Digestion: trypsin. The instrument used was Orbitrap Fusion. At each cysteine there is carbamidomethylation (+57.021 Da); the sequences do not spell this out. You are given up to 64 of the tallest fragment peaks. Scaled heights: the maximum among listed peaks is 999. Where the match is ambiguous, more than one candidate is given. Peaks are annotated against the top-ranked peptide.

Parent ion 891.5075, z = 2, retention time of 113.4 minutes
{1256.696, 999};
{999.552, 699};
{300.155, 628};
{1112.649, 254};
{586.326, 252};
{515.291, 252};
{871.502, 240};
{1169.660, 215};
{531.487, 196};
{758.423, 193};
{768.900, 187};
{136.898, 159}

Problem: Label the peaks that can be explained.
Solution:
y5: 515.29
y6: 586.33
y8: 758.42
y9: 871.50
y10: 999.55
y11: 1112.65
y12: 1169.66
y13: 1256.70
b3: 300.16

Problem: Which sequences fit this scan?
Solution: LGELLSGIQLTAAPAATR (0.99)

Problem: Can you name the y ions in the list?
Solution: y5, y6, y8, y9, y10, y11, y12 and y13.